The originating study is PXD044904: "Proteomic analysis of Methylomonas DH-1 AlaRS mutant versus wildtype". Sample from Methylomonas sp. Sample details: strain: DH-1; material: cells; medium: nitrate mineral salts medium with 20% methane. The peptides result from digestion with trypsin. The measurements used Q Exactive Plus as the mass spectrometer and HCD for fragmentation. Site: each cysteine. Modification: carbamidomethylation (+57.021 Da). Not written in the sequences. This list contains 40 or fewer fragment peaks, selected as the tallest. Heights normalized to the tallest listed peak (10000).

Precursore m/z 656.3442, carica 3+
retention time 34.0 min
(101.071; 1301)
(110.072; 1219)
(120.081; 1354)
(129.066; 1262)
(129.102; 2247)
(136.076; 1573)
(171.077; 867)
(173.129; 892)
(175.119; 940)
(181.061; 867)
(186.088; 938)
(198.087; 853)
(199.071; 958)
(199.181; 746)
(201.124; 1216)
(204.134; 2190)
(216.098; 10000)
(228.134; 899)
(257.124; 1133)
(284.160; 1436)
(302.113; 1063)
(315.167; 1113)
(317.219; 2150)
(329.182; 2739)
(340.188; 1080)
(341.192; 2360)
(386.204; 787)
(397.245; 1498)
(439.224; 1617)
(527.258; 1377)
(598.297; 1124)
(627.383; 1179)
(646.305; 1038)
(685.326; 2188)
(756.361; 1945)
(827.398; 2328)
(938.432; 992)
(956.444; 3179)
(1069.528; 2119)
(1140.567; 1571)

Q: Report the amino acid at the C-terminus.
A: Lysine, written K.

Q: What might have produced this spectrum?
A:
- TNLLSLNAAIEAASAGEHGK	99%

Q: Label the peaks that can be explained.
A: 101.071 (int AG-CO), 110.072 (imm H), 129.066 (int AG), 129.102 (y1-H2O), 173.129 (int LS-CO), 186.088 (int NA), 198.087 (b2-H2O), 199.071 (b2-NH3), 201.124 (int LS), 204.134 (y2), 216.098 (b2), 228.134 (int NL), 257.124 (int NAA), 315.167 (int SLN), 329.182 (b3), 341.192 (y3), 386.204 (int SLNA), 527.258 (y5), 598.297 (y6), 685.326 (y7), 756.361 (y8), 827.398 (y9), 938.432 (y10-H2O), 956.444 (y10), 1069.528 (y11), 1140.567 (y12)

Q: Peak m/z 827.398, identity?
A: The ion y9 accounts for m/z 827.398: the last 9 residues (AASAGEHGK), charge 1+.